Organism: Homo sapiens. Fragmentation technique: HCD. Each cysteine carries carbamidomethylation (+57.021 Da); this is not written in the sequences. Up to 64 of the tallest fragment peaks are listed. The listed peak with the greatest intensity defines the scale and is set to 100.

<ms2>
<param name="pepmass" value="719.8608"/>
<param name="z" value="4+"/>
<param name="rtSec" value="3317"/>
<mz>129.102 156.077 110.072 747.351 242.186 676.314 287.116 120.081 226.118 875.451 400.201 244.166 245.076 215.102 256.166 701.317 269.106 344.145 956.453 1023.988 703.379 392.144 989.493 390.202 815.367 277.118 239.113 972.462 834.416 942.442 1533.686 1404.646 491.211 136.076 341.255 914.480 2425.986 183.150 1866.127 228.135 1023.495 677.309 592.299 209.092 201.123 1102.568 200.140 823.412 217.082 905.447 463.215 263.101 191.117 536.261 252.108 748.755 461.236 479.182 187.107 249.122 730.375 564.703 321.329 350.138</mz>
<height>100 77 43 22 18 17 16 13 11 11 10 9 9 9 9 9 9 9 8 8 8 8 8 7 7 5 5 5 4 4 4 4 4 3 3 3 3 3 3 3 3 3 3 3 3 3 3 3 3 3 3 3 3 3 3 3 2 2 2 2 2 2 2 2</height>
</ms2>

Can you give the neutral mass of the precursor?
(m/z − 1.00728) × 4 = 2875.414 Da.

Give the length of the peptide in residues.
Length: 24 residues.

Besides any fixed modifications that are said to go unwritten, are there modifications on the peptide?
No modifications to list.

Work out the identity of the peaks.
{"156.08": "y1 +H", "287.12": "y2 +M", "400.20": "y3 +L", "676.31": "y5 +FE", "747.35": "y6 +A", "875.45": "y7 +K", "989.49": "y8 +N", "1102.57": "y9 +I", "1023.50": "y17++", "242.19": "b2 +IK", "341.26": "b3 +V", "592.30": "b10++", "823.41": "b14++", "269.11": "y2-H2O", "972.46": "y8-NH3", "187.11": "internal VD-CO", "200.14": "internal KA", "201.12": "internal VT", "215.10": "internal VD", "217.08": "internal DE-CO", "228.14": "internal NL", "239.11": "internal TH", "245.08": "internal DE", "249.12": "internal EF-CO", "252.11": "internal HN", "263.10": "internal FD", "277.12": "internal EF", "344.15": "internal VDE", "390.20": "internal FEL", "392.14": "internal DEF", "461.24": "internal AFEL", "463.22": "internal LSFD", "491.21": "internal VDEF", "110.07": "imm(H)", "120.08": "imm(F)"}

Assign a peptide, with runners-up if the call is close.
IKVDEFVTHNLSFDEINKAFELMH
Certainty: 99%

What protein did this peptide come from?
Alcohol dehydrogenase class-3 (ADH5, P11766), residues 340 to 363.

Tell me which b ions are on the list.
b2, b3, b10 and b14.

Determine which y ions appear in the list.
y1, y2, y3, y5, y6, y7, y8, y9 and y17.